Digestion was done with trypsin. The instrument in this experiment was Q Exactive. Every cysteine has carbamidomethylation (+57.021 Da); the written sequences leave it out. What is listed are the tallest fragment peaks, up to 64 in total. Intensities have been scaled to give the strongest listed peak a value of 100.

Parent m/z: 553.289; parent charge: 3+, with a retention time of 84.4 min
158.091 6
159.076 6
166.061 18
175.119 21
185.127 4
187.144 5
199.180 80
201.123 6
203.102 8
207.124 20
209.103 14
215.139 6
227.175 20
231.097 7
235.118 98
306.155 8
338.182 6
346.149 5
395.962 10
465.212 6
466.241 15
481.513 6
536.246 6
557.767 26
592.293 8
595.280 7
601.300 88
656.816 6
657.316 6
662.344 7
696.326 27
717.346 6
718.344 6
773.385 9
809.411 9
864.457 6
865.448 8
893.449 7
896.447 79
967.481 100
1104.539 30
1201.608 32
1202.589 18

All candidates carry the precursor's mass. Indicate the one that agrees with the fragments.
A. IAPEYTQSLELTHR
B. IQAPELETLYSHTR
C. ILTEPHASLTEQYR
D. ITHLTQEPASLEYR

Option C. Matched b and y ions stand at 2 for A, 1 for B, 12 for C and 3 for D.

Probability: 0.99
Matched peaks: y1-NH3 (158.091), int. AS (159.076), y1 (175.119), int. LT-CO (187.144), a2 (199.180), int. SL (201.123), int. TE-CO (203.102), int. PH-CO (207.124), int. HA (209.103), int. LT (215.139), b2 (227.175), int. TE (231.097), int. PH (235.118), int. PHA (306.155), y2 (338.182), y3 (466.241), y10-H2O(2+) (592.293), y4 (595.280), y10(2+) (601.300), y11-H2O(2+) (656.816), y11-NH3(2+) (657.316), y5 (696.326), y6 (809.411), y7 (896.447), y8 (967.481), y9 (1104.539), y10 (1201.608)